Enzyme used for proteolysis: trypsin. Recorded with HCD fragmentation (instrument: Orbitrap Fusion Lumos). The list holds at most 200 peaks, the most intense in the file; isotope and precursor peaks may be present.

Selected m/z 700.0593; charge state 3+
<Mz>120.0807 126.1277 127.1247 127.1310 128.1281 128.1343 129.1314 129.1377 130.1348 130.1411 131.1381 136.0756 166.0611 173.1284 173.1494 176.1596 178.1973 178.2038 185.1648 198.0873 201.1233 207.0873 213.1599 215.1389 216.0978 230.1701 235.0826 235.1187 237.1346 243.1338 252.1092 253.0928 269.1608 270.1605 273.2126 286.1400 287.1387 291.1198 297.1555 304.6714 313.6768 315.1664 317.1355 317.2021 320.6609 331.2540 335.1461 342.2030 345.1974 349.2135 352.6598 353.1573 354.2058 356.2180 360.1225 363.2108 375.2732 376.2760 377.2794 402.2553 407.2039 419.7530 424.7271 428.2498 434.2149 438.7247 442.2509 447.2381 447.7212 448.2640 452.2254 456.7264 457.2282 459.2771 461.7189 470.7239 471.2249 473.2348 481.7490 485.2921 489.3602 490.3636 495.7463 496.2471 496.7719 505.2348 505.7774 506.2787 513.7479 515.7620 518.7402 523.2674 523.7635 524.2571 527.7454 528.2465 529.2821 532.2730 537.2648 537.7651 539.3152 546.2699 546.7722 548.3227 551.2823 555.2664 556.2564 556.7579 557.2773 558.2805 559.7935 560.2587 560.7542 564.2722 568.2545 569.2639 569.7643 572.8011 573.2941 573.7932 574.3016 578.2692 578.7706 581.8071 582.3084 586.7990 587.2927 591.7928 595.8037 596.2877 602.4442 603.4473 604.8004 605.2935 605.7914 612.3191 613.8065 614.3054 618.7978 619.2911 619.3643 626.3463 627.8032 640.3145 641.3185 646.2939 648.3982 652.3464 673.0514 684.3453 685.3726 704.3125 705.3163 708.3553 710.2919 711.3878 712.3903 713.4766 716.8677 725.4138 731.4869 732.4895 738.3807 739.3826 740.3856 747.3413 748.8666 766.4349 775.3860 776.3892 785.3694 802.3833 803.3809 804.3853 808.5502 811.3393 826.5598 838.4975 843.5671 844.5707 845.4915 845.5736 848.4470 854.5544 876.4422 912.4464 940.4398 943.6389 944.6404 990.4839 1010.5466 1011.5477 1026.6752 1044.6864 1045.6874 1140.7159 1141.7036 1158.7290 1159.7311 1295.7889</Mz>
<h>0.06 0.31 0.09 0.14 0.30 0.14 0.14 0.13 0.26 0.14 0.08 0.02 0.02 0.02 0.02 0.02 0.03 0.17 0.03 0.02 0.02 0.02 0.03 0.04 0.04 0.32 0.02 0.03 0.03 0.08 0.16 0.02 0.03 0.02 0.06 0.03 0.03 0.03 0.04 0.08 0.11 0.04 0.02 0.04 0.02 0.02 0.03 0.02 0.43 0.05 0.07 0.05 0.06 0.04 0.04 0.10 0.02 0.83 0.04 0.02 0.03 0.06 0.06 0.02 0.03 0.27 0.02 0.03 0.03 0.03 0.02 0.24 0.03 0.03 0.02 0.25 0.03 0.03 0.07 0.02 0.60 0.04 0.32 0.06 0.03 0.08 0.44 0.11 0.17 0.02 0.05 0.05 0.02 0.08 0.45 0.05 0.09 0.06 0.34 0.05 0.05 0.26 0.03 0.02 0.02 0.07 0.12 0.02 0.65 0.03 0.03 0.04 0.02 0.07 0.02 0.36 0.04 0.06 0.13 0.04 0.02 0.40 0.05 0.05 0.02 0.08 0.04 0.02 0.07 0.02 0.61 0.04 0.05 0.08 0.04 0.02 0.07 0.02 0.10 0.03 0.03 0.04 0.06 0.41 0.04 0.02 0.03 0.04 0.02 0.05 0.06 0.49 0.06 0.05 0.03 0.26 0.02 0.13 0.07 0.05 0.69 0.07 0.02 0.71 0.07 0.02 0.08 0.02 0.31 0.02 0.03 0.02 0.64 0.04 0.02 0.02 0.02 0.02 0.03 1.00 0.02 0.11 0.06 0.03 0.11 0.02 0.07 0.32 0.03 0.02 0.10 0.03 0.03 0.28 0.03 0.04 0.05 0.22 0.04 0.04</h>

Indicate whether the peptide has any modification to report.
Yes. Mods: a TMT 6/10/11-plex tag on the N-terminus, oxidation on M4 and a TMT 6/10/11-plex tag on K14.

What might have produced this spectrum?
1) (tmt)-DPDM(ox)VHNTVLELIK(tmt), 99%

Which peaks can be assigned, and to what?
{"844.5707": "y5", "376.2760": "y1", "739.3826": "b5-CH4SO", "731.4869": "y4", "557.2773": "b3", "803.3809": "b5", "602.4442": "y3", "489.3602": "y2", "704.3125": "b4", "527.7454": "b7++", "345.1974": "b1", "640.3145": "b4-CH4SO", "578.2692": "b8++", "569.2639": "b8-H2O++", "230.1701": "cleaved tag", "943.6389": "y6", "126.1277": "reporter ion", "775.3860": "a5", "128.1281": "reporter ion", "1044.6864": "y7", "130.1348": "reporter ion", "470.7239": "b6++", "1158.7290": "y8", "252.1092": "internal HN", "127.1310": "reporter ion", "128.1343": "reporter ion", "130.1411": "reporter ion", "129.1314": "reporter ion", "713.4766": "y4-H2O", "129.1377": "reporter ion", "845.5736": "y5 13C", "876.4422": "b6-CH4SO", "618.7978": "b9-H2O++", "529.2821": "a3", "127.1247": "reporter ion", "131.1381": "reporter ion", "748.8666": "b11++", "243.1338": "internal LE", "740.3856": "b5-CH4SO 13C", "732.4895": "y4 13C", "940.4398": "b6", "627.8032": "b9++", "705.3163": "b4 13C", "1141.7036": "y8-NH3", "353.1573": "internal HNT", "528.2465": "b7++ 13C", "684.3453": "b10++", "518.7402": "b7-H2O++", "578.7706": "b8++ 13C", "356.2180": "internal LEL", "804.3853": "b5 13C", "216.0978": "internal NT", "1140.7159": "y8-H2O", "490.3636": "y2 13C", "215.1389": "internal LE-CO", "315.1664": "internal NTV", "360.1225": "internal PDM(ox)", "603.4473": "y3 13C", "569.7643": "b8-H2O++ 13C", "641.3185": "b4-CH4SO 13C", "317.2021": "a1", "377.2794": "y1 13C", "297.1555": "internal NTV-H2O", "1159.7311": "y8 13C", "1295.7889": "y9", "1026.6752": "y7-H2O", "335.1461": "internal HNT-H2O", "558.2805": "b3 13C", "213.1599": "internal VL", "471.2249": "b6++ 13C", "785.3694": "b5-H2O", "1045.6874": "y7 13C", "648.3982": "y9++", "944.6404": "y6 13C", "619.2911": "b9-NH3++", "185.1648": "internal VL-CO", "710.2919": "internal PDM(ox)VHN", "237.1346": "internal VH", "201.1233": "internal TV", "776.3892": "a5 13C", "442.2509": "b2", "990.4839": "b7-CH4SO", "342.2030": "internal VLE", "173.1284": "internal TV-CO", "912.4464": "a6", "461.7189": "b6-H2O++", "198.0873": "internal NT-H2O", "826.5598": "y5-H2O", "452.2254": "internal VHNT", "428.2498": "internal NTVL"}

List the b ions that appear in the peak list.
b1, b2, b3, b4, b5, b6, b7, b8, b9, b10 and b11.